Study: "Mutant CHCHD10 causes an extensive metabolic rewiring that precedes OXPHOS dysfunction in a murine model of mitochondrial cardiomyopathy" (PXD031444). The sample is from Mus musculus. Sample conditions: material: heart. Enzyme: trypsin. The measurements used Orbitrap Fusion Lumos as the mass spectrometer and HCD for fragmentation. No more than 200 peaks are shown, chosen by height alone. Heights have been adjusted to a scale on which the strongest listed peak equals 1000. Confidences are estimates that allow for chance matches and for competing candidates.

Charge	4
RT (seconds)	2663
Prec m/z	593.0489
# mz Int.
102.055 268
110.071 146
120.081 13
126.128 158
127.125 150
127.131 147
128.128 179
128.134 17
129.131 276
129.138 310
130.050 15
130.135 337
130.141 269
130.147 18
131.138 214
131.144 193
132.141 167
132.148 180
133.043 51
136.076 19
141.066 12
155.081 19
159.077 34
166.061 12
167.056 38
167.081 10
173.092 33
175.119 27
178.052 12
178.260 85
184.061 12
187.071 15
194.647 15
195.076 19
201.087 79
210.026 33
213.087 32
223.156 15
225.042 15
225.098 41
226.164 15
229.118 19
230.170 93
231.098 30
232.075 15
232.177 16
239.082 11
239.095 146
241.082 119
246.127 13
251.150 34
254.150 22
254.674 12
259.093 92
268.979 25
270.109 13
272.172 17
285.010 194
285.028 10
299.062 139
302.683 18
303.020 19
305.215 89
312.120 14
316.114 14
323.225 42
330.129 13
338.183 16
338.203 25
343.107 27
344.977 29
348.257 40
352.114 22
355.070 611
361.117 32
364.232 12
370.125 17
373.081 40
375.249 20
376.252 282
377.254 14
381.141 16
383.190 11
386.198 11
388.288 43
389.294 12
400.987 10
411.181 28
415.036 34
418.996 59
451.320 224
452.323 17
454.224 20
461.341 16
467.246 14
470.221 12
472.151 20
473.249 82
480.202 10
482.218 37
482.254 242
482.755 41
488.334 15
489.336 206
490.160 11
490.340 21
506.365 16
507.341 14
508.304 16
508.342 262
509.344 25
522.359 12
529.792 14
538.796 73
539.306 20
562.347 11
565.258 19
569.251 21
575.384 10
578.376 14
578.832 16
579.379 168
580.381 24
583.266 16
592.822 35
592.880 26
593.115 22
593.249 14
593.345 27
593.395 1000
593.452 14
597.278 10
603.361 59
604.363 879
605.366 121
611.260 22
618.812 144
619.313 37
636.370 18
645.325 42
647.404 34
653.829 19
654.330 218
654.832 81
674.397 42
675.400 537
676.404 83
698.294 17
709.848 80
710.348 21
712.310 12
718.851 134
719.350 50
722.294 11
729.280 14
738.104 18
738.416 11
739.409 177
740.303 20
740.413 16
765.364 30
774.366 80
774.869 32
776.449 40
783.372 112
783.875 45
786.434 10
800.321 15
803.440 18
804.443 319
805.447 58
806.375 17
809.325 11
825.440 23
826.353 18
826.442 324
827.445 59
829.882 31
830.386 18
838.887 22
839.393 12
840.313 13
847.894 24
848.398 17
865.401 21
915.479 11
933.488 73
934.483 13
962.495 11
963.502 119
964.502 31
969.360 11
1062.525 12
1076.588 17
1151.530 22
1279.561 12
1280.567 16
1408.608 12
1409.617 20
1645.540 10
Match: [TMTpro]-ALDAEEEAC[Carbamidomethyl]LHSC[Carbamidomethyl]AGK[TMTpro], probability 99%
PTMs: a TMTpro tag on the N-terminus, carbamidomethylation on C9, carbamidomethylation on C13 and a TMTpro tag on K16 | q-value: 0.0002 | Neutral mass: 2368.166 Da
Labelled peaks:
ion	m/z
y(1)	451.320
y(1)^2+	226.164
y(2)	508.342
y(2)^2+	254.674
y(3)	579.379
y(4)	739.409
y(5)	826.442
y(6)	963.502
y(6)^2+	482.254
y(7)	1076.588
y(7)^2+	538.796
y(8)^2+	618.812
y(9)^2+	654.330
y(10)^2+	718.851
y(11)^2+	783.372
y(12)^2+	847.894
b(1)	376.252
b(2)	489.336
b(3)	604.363
b(4)	675.400
b(5)	804.443
b(6)	933.488
b(7)	1062.525
y(3)-17	562.347
y(6)-18^2+	473.249
y(7)-18^2+	529.792
y(9)-18^2+	645.325
y(10)-18^2+	709.848
y(11)-18^2+	774.366
y(12)-18^2+	838.887
b(5)-18	786.434
b(6)-18	915.479
a(1)	348.257
a(2)	461.341
a(4)	647.404
a(5)	776.449
int. DA-28	159.077
int. AE-28	173.092
int. DA	187.071
int. AE	201.087
int. LH-28	223.156
int. HS	225.098
int. LD	229.118
int. EE-28	231.098
int. AC[Carbamidomethyl]	232.075
int. EE-18	241.082
int. LH	251.150
int. EE	259.093
int. AEE-18	312.120
int. DAE	316.114
int. AEE	330.129
int. LHS	338.183
int. EAC[Carbamidomethyl]-18	343.107
int. EAC[Carbamidomethyl]	361.117
int. C[Carbamidomethyl]LH	411.181
int. AC[Carbamidomethyl]LH	482.218
int. EEAC[Carbamidomethyl]	490.160
imm. E	102.055
imm. H	110.071
imm. C(cam)	133.043
cleaved tag	305.215
reporter	126.128
reporter	127.125
reporter	127.131
reporter	128.128
reporter	128.134
reporter	129.131
reporter	129.138
reporter	130.135
reporter	130.141
reporter	130.147
reporter	131.138
reporter	131.144
reporter	132.141
reporter	132.148
b(1) 13C	377.254
y(1) 13C	452.323
y(6)^2+ 13C	482.755
b(2) 13C	490.340
y(2) 13C	509.344
y(3) 13C	580.381
b(3) 13C	605.366
y(8)^2+ 13C	619.313
y(9)^2+ 13C	654.832
b(4) 13C	676.404
y(10)-18^2+ 13C	710.348
y(10)^2+ 13C	719.350
y(4) 13C	740.413
y(11)-18^2+ 13C	774.869
y(11)^2+ 13C	783.875
b(5) 13C	805.447
y(5) 13C	827.445
y(12)-18^2+ 13C	839.393
y(12)^2+ 13C	848.398
b(6) 13C	934.483
y(6) 13C	964.502